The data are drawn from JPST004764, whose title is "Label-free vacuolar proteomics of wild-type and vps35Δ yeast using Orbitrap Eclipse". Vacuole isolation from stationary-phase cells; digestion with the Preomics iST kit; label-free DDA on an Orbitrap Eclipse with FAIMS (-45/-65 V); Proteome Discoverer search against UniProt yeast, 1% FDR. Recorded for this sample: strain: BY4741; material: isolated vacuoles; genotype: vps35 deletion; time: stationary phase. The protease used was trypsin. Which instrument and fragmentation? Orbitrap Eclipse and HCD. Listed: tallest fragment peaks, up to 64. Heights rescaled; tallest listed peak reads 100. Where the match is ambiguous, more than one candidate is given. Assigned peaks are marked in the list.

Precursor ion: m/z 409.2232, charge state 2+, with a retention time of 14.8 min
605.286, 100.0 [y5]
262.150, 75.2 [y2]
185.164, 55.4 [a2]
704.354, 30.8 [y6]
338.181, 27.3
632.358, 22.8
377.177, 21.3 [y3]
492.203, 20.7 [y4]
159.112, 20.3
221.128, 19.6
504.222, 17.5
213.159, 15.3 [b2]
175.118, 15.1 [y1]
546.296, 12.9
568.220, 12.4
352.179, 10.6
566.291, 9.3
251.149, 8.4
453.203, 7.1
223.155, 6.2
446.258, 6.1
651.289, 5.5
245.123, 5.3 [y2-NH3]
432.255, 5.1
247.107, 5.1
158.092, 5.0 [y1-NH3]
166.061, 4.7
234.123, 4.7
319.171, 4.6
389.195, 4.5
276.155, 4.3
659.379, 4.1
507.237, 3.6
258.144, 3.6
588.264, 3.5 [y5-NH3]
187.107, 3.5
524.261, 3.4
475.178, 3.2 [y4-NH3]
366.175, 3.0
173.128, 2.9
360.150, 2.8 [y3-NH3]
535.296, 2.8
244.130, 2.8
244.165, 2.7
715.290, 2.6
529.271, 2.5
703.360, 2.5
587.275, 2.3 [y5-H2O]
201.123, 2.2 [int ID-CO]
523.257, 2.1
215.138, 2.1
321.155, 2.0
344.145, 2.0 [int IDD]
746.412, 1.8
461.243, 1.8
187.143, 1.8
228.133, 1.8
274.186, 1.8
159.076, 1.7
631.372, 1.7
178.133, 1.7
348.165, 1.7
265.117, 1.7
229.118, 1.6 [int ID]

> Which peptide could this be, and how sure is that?
IVIDDSR
Estimated confidence: 0.99

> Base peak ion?
At m/z 605.286 the ion is y5, which denotes the last 5 residues (IDDSR), charge 1+.